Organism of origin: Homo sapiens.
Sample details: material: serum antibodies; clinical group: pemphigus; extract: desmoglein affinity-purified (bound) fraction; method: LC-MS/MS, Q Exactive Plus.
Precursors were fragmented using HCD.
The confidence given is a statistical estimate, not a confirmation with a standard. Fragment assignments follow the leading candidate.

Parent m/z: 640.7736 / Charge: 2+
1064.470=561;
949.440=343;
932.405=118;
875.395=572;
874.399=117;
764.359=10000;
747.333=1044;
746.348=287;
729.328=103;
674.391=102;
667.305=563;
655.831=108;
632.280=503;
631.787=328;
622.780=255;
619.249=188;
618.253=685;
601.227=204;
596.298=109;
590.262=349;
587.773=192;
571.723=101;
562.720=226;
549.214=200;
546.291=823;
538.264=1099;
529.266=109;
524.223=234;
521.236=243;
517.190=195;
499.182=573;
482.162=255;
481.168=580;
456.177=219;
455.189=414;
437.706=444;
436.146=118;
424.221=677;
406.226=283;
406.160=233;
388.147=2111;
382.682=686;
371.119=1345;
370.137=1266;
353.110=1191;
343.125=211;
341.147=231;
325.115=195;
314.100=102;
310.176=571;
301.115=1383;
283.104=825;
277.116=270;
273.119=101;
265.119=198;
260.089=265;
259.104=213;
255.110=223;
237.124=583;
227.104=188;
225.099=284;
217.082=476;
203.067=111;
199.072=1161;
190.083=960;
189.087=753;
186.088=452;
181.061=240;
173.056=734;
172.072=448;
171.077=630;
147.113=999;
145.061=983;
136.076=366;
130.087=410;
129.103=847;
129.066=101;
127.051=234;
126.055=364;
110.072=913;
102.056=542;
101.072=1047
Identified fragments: 101.07 = immonium Q; 102.06 = a1; 129.10 = y1-18; 130.09 = y1-17; 136.08 = immonium Y; 145.06 = internal N[Deamidated]G-28; 147.11 = y1; 173.06 = internal N[Deamidated]G; 186.09 = internal GQ; 189.09 = a2; 199.07 = b2-18; 203.07 = internal SN[Deamidated]; 217.08 = b2; 227.10 = internal PE; 260.09 = internal SN[Deamidated]G; 301.12 = internal N[Deamidated]GQ; 310.18 = y2; 314.10 = b3-18; 341.15 = internal PEN; 371.12 = b4-18; 382.68 = y6^2; 388.15 = internal SN[Deamidated]GQ; 424.22 = y3; 437.71 = y7-18^2; 455.19 = internal PENN; 499.18 = b5-18; 517.19 = b5; 521.24 = y4-17; 524.22 = y9-17^2; 538.26 = y4; 618.25 = internal PENNY; 667.31 = y5; 746.35 = y6-18; 747.33 = y6-17; 764.36 = y6; 874.40 = y7-18; 875.40 = y7-17; 932.41 = y8-17; 949.44 = y8; 1064.47 = y9
Assignment: ESN[Deamidated]GQPENNYK
Confidence: near certain
Mods: deamidation on N3
Chemical formula: C52H77N15O23
Theoretical neutral mass: 1279.5317 Da
Precursor mass error: +0.8 ppm
Measured neutral mass: 1279.533 Da